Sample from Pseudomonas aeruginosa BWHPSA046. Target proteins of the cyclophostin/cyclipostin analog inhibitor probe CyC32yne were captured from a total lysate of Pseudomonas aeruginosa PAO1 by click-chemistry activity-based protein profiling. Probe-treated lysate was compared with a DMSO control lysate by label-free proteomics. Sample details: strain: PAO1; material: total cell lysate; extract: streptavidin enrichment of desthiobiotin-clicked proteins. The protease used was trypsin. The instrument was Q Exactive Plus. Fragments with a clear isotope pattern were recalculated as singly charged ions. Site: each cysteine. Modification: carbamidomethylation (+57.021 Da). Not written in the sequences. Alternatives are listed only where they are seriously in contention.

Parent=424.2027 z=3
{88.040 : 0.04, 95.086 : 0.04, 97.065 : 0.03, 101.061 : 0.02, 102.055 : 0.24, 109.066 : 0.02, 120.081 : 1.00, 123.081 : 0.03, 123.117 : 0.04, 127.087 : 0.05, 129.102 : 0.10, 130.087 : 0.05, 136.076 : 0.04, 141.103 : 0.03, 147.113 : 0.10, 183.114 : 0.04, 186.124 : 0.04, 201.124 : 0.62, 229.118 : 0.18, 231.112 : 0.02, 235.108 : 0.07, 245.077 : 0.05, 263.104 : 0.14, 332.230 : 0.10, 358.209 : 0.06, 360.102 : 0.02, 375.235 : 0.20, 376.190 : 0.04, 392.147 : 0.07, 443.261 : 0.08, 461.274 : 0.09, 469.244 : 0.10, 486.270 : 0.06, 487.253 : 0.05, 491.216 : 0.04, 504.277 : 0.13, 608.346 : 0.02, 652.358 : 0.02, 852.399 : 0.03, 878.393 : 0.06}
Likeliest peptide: DLFDEFEGK[+43.0058]K
Reliability: 90%
Modifications: carbamylation on K9; Chemical formula: C57H83N13O20; Calculated mass: 1269.5877 Da; Error: -1.1 ppm; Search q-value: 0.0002; Residues whose order the peaks leave open: D1-L2, E5-F6, G8-K9
Peak identities: 147.11 y1 +K; 375.24 y3 +GK[+43.0058]; 504.28 y4 +E; 229.12 b2 +DL; 376.19 b3 +F; 491.22 b4 +D; 129.10 y1-H2O; 130.09 y1-NH3; 358.21 y3-NH3; 486.27 y4-H2O; 487.25 y4-NH3; 878.39 y7-NH3; 88.04 a1; 201.12 a2; 235.11 internal-FD-CO; 245.08 internal-DE; 263.10 internal-FD; 392.15 internal-FDE; 102.06 E immonium; 120.08 F immonium